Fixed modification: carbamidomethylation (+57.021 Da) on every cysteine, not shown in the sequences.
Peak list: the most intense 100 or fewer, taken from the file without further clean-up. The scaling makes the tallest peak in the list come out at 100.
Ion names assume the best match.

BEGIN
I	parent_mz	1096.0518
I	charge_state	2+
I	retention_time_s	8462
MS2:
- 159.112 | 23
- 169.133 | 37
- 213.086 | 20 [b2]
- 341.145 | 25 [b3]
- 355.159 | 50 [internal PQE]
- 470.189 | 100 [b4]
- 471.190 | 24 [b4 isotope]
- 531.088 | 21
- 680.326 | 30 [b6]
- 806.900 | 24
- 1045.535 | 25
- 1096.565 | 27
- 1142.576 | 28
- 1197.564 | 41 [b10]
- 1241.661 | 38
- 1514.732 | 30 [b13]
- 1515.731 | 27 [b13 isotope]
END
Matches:
1) DPQEPIMKEEIFGPVLSVY (prob. 0.90)
Chemical formula: C101H155N21O31S; Theoretical neutral mass: 2190.0919 Da; Explained intensity: 61%; From protein: Delta-1-pyrroline-5-carboxylate dehydrogenase, mitochondrial (ALDH4A1, P30038); Measured neutral mass: 2190.089 Da; Stretches of unproven order: D1-P2, P5-I6, M7-E10, I11-G13, P14-Y19

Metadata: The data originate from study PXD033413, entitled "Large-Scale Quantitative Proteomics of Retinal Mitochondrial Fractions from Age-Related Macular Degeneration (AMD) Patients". The sample was obtained from Homo sapiens. Sample conditions: material: retinal pigment epithelium, organelle-enriched fraction; clinical group: early AMD (Minnesota Grading System stage 2). Digestion of the proteins employed trypsin. The experiment used Orbitrap Fusion Lumos as its mass spectrometer.